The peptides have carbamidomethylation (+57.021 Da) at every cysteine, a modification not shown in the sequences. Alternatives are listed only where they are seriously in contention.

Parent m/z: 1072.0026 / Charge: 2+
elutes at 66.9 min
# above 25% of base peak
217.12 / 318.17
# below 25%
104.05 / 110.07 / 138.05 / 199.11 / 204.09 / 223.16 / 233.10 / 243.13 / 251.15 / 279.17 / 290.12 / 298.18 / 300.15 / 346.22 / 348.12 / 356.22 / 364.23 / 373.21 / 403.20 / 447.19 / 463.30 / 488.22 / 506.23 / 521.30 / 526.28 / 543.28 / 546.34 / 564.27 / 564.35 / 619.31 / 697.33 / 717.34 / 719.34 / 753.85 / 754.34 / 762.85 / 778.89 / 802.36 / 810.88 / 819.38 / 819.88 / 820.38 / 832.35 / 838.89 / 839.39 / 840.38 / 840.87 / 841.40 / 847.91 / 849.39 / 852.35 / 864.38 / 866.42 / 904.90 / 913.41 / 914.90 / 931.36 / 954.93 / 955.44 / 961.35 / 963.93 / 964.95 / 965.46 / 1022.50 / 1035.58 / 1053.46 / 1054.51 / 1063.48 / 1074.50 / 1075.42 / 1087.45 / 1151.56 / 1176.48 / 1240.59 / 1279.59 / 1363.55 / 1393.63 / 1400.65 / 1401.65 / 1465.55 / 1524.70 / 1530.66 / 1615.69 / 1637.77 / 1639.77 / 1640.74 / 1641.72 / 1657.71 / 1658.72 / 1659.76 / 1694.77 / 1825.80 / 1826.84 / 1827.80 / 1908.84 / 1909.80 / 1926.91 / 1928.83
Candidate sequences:
1) HLIVTPSGCGEQNMIGMTPT (0.99)
Modified residues: only the fixed ones
Formula: C89H147N25O30S3
Cleavages seen: 13 of 19
Cleavage: one end was not made by the enzyme
Peak labels:
ion	m/z
imm. M	104.05
imm. H	110.07
y2-H2O+	199.11
y2+	217.12
a2+	223.16
internal MT	233.10
b2+	251.15
internal GMT	290.12
internal VTP	298.18
y3-H2O+	300.15
y3+	318.17
b3-H2O+	346.22
b3+	364.23
internal IGMT	403.20
b4+	463.30
y5-H2O+	488.22
y5+	506.23
b5-H2O+	546.34
b5+	564.35
y6+	619.31
b13++	697.33
b14-H2O++	753.85
b14-NH3++	754.34
b14++	762.85
b15-NH3++	810.88
b15++	819.38
b15++ 13C	819.88
b15++ 13C2	820.38
b16-H2O++	838.89
b16-NH3++	839.39
b16++	847.91
b17-NH3++	904.90
b17++	913.41
b18-H2O++	954.93
b18-NH3++	955.44
b18++	963.93
b10+	1022.50
precursor-NH3++	1063.48
b11+	1151.56
b12+	1279.59
b13+	1393.63
y14-NH3+	1465.55
b14+	1524.70
b15+	1637.77
b16+	1694.77
b18+	1926.91

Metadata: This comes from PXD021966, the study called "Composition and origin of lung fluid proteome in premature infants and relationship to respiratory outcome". The biological source of the sample is Homo sapiens. Proteins were proteolysed with trypsin. The instrument was Q Exactive, and the fragmentation method was HCD.